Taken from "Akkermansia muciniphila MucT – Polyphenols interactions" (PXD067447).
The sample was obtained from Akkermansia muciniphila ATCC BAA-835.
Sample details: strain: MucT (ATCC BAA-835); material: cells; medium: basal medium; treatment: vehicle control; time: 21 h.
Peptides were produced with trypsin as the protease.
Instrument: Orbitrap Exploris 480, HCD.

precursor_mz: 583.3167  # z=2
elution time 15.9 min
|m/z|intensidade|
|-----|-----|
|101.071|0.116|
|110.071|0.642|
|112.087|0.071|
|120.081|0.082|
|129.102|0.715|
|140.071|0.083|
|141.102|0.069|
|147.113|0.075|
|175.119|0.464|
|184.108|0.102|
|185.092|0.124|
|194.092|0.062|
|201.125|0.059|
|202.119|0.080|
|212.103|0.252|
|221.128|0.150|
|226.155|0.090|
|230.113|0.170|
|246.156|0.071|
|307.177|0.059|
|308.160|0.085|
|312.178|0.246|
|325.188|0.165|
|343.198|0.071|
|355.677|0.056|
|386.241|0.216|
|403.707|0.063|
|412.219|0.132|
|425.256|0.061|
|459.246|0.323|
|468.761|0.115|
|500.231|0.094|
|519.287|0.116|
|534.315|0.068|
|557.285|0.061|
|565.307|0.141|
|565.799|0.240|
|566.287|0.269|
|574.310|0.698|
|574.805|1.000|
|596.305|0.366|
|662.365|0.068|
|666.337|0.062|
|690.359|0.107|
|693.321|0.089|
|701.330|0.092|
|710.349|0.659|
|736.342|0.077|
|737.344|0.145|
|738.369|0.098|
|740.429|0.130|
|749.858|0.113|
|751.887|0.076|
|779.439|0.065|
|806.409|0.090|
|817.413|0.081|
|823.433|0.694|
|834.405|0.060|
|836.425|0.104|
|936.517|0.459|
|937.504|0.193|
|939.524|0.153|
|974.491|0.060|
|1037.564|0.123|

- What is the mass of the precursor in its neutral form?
  M = (m/z − 1.00728) × 2 = 1164.619 Da.

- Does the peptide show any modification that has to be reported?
  None.

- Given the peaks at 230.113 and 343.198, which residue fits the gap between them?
  The match is leucine or isoleucine (L/I): gap 113.085, residue mass 113.084.

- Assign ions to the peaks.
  {"175.12": "y1 +R", "312.18": "y2 +H", "459.25": "y3 +F", "596.31": "y4 +H", "710.35": "y5 +N", "355.68": "y5++", "823.43": "y6 +L", "412.22": "y6++", "936.52": "y7 +I", "468.76": "y7++", "1037.56": "y8 +T", "519.29": "y8++", "230.11": "b2 +QT", "343.20": "b3 +I", "693.32": "y5-NH3", "806.41": "y6-NH3", "403.71": "y6-NH3++", "212.10": "b2-H2O", "325.19": "b3-H2O", "690.36": "b6-NH3", "974.49": "b8-NH3", "101.07": "a1", "202.12": "a2", "574.31": "precursor-H2O++", "574.81": "precursor-NH3++", "110.07": "H immonium", "112.09": "R-NH3 immonium", "120.08": "F immonium"}

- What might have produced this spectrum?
  QTILNHFHR
Estimated confidence: near certain

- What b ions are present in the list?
  b2 and b3.

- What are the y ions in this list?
  y1, y2, y3, y4, y5, y6, y7 and y8.